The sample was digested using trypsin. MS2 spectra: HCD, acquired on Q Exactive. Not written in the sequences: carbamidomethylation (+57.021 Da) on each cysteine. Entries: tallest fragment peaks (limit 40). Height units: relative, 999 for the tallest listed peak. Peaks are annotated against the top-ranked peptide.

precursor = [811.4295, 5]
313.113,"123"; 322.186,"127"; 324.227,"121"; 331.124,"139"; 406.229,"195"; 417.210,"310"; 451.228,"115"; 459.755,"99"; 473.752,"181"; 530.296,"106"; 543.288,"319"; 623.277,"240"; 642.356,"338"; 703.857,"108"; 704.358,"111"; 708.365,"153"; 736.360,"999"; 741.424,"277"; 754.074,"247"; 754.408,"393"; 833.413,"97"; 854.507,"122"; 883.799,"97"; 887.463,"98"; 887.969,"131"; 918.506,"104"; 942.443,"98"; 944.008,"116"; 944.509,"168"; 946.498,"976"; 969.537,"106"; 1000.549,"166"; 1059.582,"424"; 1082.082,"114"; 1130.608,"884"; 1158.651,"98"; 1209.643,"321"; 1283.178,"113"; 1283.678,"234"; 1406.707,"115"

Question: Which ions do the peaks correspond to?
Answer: 406.229 is y_4, 543.288 is y_5 +H, 642.356 is y_6 +V, 741.424 is y_7 +V, 854.507 is y_8 +I, 969.537 is y_9 +D, 887.463 is y_16(2+), 944.008 is y_17(2+) +I, 1000.549 is y_18(2+) +L, 1082.082 is y_19(2+) +Y, 1130.608 is y_20(2+) +P, 754.074 is y_20(3+), 1209.643 is y_22(2+) +GT, 1283.178 is y_23(2+) +F, 322.186 is b_3 +IAH, 451.228 is b_4 +E, 623.277 is b_6 +N[Deamidated]G, 736.360 is b_7 +I, 833.413 is b_8 +P, 417.210 is b_8(2+), 946.498 is b_9 +L, 473.752 is b_9(2+), 1059.582 is b_10 +I, 530.296 is b_10(2+), 1158.651 is b_11 +V, 708.365 is a_7, 918.506 is a_9, 313.113 is internal DNT-H2O, 324.227 is internal IPL, 331.124 is internal DNT, 754.408 is y_20(3+) isotope, 887.969 is y_16(2+) isotope, 944.509 is y_17(2+) isotope, 1283.678 is y_23(2+) isotope

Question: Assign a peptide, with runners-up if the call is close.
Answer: IAHEN[Deamidated]GIPLIVDNTFGTPYLIRPFEFGADIVVHSATK [95%]

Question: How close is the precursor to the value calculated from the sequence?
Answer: That is an error of +1.6 ppm, since the calculated m/z is 811.4282.

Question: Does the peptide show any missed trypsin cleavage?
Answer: There are none.